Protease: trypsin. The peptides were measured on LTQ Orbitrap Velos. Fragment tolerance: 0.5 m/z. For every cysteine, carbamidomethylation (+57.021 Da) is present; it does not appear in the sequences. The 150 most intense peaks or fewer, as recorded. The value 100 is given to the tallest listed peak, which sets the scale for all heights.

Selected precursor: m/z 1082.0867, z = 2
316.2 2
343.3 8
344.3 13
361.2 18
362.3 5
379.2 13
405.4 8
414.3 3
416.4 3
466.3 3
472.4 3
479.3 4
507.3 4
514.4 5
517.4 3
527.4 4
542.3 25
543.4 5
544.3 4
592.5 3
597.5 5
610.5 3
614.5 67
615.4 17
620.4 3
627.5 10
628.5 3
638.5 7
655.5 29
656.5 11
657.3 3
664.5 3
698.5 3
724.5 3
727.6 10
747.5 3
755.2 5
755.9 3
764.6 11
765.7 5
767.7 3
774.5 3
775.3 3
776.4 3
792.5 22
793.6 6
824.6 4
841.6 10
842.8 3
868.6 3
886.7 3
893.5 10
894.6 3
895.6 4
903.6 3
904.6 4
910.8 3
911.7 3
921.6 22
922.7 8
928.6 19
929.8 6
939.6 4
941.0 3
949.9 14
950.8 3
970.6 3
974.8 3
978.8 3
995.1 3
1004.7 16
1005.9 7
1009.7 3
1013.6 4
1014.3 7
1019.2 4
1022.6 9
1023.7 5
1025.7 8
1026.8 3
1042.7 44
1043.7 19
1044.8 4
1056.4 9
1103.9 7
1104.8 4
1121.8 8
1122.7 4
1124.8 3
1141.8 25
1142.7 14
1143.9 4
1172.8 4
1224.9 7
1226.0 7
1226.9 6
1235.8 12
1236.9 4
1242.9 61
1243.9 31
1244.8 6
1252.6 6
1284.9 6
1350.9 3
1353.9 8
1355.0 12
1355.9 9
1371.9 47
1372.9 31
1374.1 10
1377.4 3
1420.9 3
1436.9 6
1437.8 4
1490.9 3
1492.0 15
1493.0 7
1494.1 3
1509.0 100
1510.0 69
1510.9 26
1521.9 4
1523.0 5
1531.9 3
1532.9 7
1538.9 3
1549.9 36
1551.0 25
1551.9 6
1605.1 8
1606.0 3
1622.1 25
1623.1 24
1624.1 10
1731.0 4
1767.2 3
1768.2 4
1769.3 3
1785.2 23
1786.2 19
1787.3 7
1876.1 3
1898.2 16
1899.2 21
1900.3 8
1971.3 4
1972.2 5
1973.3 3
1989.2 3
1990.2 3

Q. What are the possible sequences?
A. {"HQLYIHETVNSNIPTKLR": "99%"}

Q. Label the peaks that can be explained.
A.
b3-H2O	361.2
y3	416.4
a4	514.4
y4	517.4
b4	542.3
b4 iso1	543.4
y5-NH3	597.5
y5	614.5
y5 iso1	615.4
a5	627.5
b5-NH3	638.5
b5	655.5
b5 iso1	656.5
y6	727.6
a6	764.6
b6-H2O	774.5
b6	792.5
b6 iso1	793.6
y7-NH3	824.6
y7	841.6
y7 iso1	842.8
a7 or y15 2+	893.5
b7-H2O	903.6
b7-NH3	904.6
b7	921.6
b7 iso1	922.7
y8	928.6
y8 iso1	929.8
y16 2+	949.9
b8-H2O or y17-H2O 2+	1004.7
y17 2+	1013.6
b8	1022.6
b8 iso1	1023.7
y9-NH3	1025.7
y9-NH3 iso1	1026.8
y9	1042.7
y9 iso1	1043.7
b9	1121.8
b9 iso1	1122.7
y10-NH3	1124.8
y10	1141.8
y10 iso1	1142.7
b10	1235.8
b10 iso1	1236.9
y11	1242.9
y11 iso1	1243.9
y12-H2O	1353.9
y12	1371.9
y12 iso1	1372.9
b12	1436.9
b12 iso1	1437.8
y13-H2O	1490.9
y13-NH3	1492.0
y13-NH3 iso1	1493.0
y13	1509.0
y13 iso1	1510.0
a13	1521.9
b13-H2O	1531.9
b13-NH3	1532.9
b13	1549.9
b13 iso1	1551.0
y14	1622.1
y14 iso1	1623.1
b15-NH3	1731.0
y15	1785.2
y15 iso1	1786.2
b16	1876.1
y16	1898.2
y16 iso1	1899.2
b17	1989.2
b17 iso1	1990.2

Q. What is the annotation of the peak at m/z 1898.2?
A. m/z 1898.2: y16, the last 16 residues (LYIHETVNSNIPTKLR), charge 1+.

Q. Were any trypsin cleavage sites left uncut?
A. 1 (after K16).

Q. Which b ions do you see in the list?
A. b4, b5, b6, b7, b8, b9, b10, b12, b13, b16 and b17.

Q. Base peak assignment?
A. The ion y13 gives the peak at m/z 1509.0; it corresponds to the last 13 residues (HETVNSNIPTKLR), charge 1+.